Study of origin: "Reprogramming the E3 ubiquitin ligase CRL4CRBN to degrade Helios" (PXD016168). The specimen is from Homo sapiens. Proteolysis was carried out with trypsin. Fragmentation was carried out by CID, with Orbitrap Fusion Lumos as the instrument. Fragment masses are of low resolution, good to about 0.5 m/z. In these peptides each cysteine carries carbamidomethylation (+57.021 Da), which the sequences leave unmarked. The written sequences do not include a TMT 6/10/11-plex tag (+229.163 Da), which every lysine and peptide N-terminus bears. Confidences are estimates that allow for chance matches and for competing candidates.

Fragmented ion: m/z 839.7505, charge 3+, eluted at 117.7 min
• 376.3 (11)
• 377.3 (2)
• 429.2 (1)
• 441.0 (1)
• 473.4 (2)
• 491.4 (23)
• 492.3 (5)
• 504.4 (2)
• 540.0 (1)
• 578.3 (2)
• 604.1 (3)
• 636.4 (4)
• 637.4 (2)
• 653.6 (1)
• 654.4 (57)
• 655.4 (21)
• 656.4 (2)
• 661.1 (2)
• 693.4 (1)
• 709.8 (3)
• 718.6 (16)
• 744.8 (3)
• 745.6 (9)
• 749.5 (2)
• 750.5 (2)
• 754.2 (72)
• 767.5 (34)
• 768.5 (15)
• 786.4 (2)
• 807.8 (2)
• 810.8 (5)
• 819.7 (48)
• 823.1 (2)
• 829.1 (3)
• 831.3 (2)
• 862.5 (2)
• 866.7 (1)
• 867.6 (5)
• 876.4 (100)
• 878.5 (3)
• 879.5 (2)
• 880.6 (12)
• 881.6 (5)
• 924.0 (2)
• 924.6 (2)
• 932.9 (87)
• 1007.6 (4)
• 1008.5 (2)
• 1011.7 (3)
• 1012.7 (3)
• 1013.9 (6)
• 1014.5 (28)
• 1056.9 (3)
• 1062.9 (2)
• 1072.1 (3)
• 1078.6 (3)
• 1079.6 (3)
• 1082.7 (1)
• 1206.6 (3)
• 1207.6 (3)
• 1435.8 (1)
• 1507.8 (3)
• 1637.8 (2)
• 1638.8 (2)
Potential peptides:
* GQYDGQEAQNDAMILYDK [99%]
Theoretical neutral mass: 2516.2259 Da; Precursor mass error: +1.5 ppm; Share of listed intensity explained: 83%; Cleavages seen: 12 of 17; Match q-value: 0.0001; Neutral mass: 2516.230 Da; Residues whose order the peaks leave open: G1-D4, G5-Q6, N10-D11
Peak identities:
| m/z | ion |
|---|---|
| 376.3 | y1 |
| 377.3 | y1 13C |
| 491.4 | y2 |
| 492.3 | y2 13C |
| 604.1 | b9²⁺ |
| 636.4 | y3-H2O |
| 637.4 | y3-H2O 13C |
| 654.4 | y3 |
| 655.4 | y3 13C |
| 693.4 | b4 |
| 718.6 | b11²⁺ |
| 749.5 | y4-H2O |
| 754.2 | b12²⁺ |
| 767.5 | y4 |
| 768.5 | y4 13C |
| 819.7 | b13²⁺ |
| 876.4 | b14²⁺ |
| 878.5 | b6 |
| 880.6 | y5 |
| 881.6 | y5 13C |
| 932.9 | b15²⁺ |
| 1007.6 | b7 |
| 1008.5 | b7 13C |
| 1011.7 | y6 |
| 1012.7 | y6 13C |
| 1078.6 | b8 |
| 1079.6 | b8 13C |
| 1082.7 | y7 |
| 1206.6 | b9 |
| 1435.8 | b11 |
| 1637.8 | b13 |
| 1638.8 | b13 13C |